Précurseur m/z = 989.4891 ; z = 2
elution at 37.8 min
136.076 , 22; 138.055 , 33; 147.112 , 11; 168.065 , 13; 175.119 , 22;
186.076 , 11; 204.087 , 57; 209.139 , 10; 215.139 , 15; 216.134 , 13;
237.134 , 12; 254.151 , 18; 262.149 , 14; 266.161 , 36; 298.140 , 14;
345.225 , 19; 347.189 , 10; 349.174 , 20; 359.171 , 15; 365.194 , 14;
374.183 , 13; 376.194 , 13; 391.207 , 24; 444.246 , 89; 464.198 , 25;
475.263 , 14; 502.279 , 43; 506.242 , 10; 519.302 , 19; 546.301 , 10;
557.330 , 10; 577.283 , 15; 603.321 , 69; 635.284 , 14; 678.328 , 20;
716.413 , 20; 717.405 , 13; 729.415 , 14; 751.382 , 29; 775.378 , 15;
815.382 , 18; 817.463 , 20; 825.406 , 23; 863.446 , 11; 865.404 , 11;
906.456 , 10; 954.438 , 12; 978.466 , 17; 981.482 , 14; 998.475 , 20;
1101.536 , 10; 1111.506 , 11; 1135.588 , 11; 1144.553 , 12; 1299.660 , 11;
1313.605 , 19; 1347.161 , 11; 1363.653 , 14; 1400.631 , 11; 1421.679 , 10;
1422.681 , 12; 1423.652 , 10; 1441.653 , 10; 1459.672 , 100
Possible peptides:
1. [Delta:H(2)C(2)]-LNHKPFNFEFTIDSDK: 85%
Mods: an acetaldehyde adduct on the N-terminus | Precursor error: +0.2 ppm | Matched intensity: 31% | Backbone bonds with an ion: 10 of 15 | From protein: Larval serum protein 1 gamma chain (Lsp1gamma, P11997)
What each peak is: 1459.672 -> y12 | 502.279 -> b4-NH3 | 464.198 -> y4 | 391.207 -> b3 | 825.406 -> y7 | 678.328 -> y6 | 349.174 -> y3 | 519.302 -> b4 | 254.151 -> b2 | 359.171 -> int. PFN | 577.283 -> y5 | 635.284 -> int. PFNFE | 374.183 -> b3-NH3 | 954.438 -> y8 | 147.112 -> y1 | 506.242 -> int. PFNF | 1441.653 -> y12-H2O

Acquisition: Organism(s): Drosophila melanogaster. Recorded for this sample: material: larval hemolymph; genotype: fat body Mgat2-V5-TurboID (Golgi-targeted); treatment: wing disc ablation. The protein sample was treated with trypsin for digestion. Precursors were fragmented using HCD; instrument: Q Exactive.